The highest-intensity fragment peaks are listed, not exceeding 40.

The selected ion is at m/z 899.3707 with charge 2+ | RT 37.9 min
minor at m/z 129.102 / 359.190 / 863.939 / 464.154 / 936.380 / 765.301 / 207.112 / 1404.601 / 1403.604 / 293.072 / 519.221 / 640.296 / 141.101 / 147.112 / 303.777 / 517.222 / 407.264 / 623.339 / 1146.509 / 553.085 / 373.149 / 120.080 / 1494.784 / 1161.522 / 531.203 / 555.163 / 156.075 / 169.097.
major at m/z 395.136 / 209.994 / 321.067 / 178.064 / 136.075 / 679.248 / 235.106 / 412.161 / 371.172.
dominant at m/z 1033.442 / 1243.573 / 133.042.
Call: YAC(cam)C(cam)PLPSAVC(cam)C(cam)PDK
Confidence in the match: 99%
Other possibilities: n/a
Modified residues: carbamidomethylation on C3, carbamidomethylation on C4, carbamidomethylation on C11 and carbamidomethylation on C12
Calculated monoisotopic mass: 1796.7354 Da
Bond coverage: 9 of 14
From protein: Progranulin-like (LOC116298313, A0A6P8IC93)
Assigned peaks: 129.102 = y1-H2O; 133.042 = imm(C(cam)); 136.075 = imm(Y); 147.112 = y1; 207.112 = a2; 235.106 = b2; 293.072 = int(C(cam)C(cam)-CO); 321.067 = int(C(cam)C(cam)); 359.190 = y3; 371.172 = int(C(cam)PL); 395.136 = b3; 517.222 = y9²⁺; 519.221 = y4; 531.203 = int(C(cam)C(cam)PL); 555.163 = b4; 679.248 = y5; 765.301 = b6; 936.380 = y8; 1033.442 = y9; 1243.573 = y11; 1403.604 = y12; 1404.601 = y12 13C

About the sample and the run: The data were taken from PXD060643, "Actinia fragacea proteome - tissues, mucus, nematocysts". The biological material was derived from Actinia fragacea. Conditions of this sample: extract: SDT buffer protein extract, trypsin digest. Proteolysis was carried out with trypsin. Data were collected with HCD fragmentation on Q Exactive HF.